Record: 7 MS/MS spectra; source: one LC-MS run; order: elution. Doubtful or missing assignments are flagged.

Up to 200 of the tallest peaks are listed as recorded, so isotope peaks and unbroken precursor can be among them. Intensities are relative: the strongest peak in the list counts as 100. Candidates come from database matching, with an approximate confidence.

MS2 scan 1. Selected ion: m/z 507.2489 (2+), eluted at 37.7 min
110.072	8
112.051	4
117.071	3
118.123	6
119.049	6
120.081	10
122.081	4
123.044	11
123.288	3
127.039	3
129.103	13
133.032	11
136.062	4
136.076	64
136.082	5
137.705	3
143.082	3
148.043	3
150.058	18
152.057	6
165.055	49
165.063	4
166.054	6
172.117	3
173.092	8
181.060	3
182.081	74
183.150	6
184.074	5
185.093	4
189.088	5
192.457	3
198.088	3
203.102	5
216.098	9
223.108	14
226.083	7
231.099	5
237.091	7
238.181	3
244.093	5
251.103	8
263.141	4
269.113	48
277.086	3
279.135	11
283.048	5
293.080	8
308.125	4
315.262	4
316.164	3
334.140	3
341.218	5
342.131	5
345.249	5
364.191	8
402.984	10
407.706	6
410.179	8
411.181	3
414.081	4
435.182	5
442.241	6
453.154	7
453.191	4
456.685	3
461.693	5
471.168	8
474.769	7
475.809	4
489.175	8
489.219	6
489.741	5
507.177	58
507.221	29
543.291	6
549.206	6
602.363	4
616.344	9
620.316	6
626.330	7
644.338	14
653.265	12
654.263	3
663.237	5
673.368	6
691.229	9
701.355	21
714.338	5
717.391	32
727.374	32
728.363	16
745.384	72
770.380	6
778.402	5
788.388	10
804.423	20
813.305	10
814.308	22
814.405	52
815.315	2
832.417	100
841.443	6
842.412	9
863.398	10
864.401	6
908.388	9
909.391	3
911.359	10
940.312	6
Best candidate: DGLRTTTSY [99%]
PTMs: none; From protein: Synaptopodin-2 (SYNPO2, Q9UMS6); Residues: 528-536; Protein's organism: Homo sapiens
Annotation:
832.417: b8
182.081: y1
745.384: b7
136.076: imm. Y
814.405: b8-H2O
269.113: y2
727.374: b7-H2O
717.391: a7
804.423: a8
728.363: y6
644.338: b6
616.344: a6
364.191: b7-H2O++
251.103: y2-H2O
626.330: b6-H2O
442.241: b4
543.291: b5
841.443: y7
407.706: b8-H2O++
189.088: internal-TS
203.102: internal-TT
263.141: b5-H2O++
185.093: internal-TT-H2O

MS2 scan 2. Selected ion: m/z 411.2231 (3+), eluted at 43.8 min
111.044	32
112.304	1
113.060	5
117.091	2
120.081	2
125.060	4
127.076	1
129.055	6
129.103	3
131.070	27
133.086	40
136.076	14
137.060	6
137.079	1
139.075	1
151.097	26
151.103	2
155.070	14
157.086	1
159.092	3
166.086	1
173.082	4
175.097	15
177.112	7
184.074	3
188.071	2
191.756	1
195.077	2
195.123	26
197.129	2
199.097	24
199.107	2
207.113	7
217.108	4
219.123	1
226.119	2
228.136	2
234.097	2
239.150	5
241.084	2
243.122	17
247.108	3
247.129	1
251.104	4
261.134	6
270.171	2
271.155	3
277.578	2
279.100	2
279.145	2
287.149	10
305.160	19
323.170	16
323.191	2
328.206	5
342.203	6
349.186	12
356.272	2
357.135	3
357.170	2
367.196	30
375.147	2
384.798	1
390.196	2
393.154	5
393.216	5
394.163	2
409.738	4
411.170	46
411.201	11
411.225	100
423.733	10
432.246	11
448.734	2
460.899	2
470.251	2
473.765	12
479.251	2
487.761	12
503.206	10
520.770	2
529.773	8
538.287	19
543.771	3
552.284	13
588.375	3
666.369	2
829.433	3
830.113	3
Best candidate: no peptide assigned

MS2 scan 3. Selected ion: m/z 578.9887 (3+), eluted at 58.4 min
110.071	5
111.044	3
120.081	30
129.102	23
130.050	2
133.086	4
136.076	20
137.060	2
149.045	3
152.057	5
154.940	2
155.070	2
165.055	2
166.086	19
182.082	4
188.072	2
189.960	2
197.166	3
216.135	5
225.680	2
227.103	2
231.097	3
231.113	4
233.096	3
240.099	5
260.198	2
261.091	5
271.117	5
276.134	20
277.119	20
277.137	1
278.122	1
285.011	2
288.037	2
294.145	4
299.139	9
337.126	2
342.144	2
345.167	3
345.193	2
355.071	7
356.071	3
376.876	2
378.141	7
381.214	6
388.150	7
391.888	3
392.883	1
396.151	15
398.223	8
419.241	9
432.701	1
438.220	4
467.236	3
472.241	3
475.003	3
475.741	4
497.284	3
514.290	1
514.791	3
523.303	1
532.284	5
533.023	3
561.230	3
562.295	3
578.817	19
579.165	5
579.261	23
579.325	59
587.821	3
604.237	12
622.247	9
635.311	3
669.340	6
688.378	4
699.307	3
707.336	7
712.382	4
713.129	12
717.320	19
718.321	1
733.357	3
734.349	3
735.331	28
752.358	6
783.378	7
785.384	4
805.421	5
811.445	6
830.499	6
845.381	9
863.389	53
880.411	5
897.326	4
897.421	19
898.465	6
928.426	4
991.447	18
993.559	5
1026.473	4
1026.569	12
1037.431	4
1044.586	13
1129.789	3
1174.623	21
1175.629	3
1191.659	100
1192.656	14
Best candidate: no peptide assigned
Several fragments fit a peptide of similar m/z: EEHPELQQF/2 at m/z 578.77, with y1 166.086, y2 294.145, b3 396.151, b5 622.247, b6 735.331, b7 863.389, b8 991.447

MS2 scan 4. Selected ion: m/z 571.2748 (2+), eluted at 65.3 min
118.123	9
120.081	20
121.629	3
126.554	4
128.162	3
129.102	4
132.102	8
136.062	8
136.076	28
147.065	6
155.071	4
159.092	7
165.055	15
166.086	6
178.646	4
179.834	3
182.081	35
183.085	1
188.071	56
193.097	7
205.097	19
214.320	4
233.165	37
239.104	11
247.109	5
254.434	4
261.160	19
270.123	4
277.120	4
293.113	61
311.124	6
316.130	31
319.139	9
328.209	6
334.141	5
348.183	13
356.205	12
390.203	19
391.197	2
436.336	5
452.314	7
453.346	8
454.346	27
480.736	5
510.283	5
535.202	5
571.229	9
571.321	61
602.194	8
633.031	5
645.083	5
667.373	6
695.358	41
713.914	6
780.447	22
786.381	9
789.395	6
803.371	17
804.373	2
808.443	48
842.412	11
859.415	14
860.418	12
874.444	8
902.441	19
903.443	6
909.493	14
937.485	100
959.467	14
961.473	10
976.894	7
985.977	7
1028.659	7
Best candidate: none found
Several fragments fit a peptide of similar m/z: RQAPGQGLEW/2 at m/z 571.29, with y1 205.097, y2 334.141, b3 356.205, b7 695.358, y7 786.381, b8 808.443, b9 937.485

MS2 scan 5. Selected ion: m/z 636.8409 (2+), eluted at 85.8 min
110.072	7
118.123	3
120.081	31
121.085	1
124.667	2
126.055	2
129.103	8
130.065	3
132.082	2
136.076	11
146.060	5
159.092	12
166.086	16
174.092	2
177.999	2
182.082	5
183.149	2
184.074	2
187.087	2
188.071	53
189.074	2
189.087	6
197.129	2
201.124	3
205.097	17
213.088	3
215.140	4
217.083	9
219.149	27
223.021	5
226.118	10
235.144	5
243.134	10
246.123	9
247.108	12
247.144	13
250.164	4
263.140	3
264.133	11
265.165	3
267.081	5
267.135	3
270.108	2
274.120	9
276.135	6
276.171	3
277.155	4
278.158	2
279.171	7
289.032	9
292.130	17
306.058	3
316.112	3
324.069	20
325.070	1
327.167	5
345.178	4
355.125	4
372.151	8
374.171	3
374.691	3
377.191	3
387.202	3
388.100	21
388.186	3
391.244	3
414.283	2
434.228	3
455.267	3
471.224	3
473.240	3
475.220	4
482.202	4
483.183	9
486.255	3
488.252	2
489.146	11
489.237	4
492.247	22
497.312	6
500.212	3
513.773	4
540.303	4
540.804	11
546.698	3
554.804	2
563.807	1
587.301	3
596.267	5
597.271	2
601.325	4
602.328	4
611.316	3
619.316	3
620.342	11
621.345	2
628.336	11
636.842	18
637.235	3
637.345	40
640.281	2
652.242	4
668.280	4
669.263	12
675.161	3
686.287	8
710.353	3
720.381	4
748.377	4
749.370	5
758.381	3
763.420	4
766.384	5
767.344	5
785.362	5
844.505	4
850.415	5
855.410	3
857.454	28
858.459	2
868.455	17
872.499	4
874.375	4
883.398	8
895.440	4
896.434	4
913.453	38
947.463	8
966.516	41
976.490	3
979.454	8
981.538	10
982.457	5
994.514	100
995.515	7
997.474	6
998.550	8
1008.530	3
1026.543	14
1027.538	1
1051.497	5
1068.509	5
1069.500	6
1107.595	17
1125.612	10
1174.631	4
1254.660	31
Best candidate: VFLPREDHLF [90%]
PTMs: none; From protein: HLA class II histocompatibility antigen, DR alpha chain (HLA-DRA, P01903); Residues: 161-170; Protein's organism: Homo sapiens
Annotation:
994.514: b8
966.516: a8
913.453: y7
120.081: imm. F
857.454: b7
219.149: a2
636.842: parent++
1107.595: b9
166.086: y1
1026.543: y8
247.144: b2
110.072: imm. H
995.515: b8 iso1
279.171: y2
896.434: y7-NH3
748.377: internal-PREDHL
513.773: y8++
895.440: y7-H2O
1008.530: y8-H2O
858.459: b7 iso1
121.085: imm. F iso1
1027.538: y8 iso1

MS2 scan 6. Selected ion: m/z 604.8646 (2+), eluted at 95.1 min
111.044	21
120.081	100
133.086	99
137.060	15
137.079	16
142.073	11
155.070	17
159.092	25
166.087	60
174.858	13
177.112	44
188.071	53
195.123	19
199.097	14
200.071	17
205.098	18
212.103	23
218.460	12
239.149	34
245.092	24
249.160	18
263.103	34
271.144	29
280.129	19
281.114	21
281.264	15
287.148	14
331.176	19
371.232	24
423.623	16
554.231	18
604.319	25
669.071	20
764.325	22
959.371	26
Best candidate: unknown

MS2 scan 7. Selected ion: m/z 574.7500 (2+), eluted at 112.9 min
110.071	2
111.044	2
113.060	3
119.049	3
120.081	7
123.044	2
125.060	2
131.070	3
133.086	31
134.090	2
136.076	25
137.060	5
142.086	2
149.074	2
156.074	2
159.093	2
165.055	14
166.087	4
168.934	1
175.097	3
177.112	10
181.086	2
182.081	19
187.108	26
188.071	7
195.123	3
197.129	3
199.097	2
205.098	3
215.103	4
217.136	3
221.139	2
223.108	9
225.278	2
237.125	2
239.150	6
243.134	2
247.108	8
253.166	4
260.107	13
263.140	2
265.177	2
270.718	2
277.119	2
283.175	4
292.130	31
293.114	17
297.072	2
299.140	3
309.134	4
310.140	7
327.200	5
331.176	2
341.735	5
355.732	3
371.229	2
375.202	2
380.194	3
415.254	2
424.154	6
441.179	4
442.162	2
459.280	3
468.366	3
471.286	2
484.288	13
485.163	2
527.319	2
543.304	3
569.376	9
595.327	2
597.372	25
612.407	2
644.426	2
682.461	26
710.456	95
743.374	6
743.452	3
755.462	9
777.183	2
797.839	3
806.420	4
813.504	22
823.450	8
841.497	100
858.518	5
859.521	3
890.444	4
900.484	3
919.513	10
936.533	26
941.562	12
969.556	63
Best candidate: no confident match

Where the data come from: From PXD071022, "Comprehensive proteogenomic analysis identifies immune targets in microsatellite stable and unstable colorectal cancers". The sample material stems from Homo sapiens. The sample: material: primary tumor tissue (sigmoid colon); clinical group: colon adenocarcinoma; extract: HLA class I peptides (W6/32 immunoprecipitation). Peptides analyzed as is, no protease digest. The data come from Orbitrap Ascend.